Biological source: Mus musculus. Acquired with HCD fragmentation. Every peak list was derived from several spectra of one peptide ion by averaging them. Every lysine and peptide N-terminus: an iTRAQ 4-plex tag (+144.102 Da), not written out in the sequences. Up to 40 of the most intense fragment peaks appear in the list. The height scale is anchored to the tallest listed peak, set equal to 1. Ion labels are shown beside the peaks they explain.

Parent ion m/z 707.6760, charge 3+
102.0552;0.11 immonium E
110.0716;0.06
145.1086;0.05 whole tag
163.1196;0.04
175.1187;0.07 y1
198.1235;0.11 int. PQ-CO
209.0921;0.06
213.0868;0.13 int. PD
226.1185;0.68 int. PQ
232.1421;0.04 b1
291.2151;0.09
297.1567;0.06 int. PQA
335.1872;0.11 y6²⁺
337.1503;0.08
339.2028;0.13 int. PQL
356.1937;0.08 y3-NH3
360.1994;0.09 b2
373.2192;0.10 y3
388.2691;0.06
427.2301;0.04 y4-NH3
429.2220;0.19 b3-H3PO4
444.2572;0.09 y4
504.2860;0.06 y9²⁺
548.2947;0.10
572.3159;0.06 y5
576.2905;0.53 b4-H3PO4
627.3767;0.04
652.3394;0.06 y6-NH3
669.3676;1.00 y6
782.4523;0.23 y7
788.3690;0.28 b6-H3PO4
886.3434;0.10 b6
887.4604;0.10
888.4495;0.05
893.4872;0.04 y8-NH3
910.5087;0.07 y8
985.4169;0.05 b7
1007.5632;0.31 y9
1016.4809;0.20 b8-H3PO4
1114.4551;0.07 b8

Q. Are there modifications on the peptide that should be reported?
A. Yes, it has phosphorylation on S3.

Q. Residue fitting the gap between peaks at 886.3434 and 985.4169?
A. Spacing 99.0735 -> valine (V), residue mass 99.0684.

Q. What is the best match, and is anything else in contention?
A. SQS(+79.97)FPDVEPQLPQAPTR
Match confidence: 0.98